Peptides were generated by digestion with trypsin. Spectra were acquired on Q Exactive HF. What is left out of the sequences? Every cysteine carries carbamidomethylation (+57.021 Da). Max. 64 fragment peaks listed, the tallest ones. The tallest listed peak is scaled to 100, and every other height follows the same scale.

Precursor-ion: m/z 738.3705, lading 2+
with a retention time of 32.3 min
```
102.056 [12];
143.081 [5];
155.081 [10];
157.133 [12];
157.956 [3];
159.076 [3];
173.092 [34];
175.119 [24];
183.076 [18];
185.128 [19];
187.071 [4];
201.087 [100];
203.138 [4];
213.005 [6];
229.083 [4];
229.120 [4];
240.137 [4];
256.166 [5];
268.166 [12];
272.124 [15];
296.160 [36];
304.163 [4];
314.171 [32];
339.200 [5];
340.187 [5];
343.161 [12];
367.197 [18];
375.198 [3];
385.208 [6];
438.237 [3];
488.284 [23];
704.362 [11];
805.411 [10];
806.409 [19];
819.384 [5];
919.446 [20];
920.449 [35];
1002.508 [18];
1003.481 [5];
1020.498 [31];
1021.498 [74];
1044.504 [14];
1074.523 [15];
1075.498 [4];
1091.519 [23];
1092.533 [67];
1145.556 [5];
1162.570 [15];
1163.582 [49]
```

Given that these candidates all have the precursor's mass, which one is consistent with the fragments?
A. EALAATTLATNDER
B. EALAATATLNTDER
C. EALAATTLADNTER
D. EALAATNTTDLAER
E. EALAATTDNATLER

Candidate D, EALAATNTTDLAER. Series b and y, matched ions: 9 for A, 9 for B, 9 for C, 12 for D and 9 for E.

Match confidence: near certain
Fragment annotation:
a1 102.056
internal AA 143.081
internal AL-CO 157.133
a2 173.092
y1 175.119
b2-H2O 183.076
internal AL 185.128
b2 201.087
internal DL 229.120
internal ALA 256.166
b3-H2O 296.160
y2 304.163
b3 314.171
b4-H2O 367.197
y3 375.198
b4 385.208
b5-H2O 438.237
y4 488.284
y6 704.362
y7 805.411
y8 919.446
y9-NH3 1003.481
y9 1020.498
y11-NH3 1145.556
y11 1162.570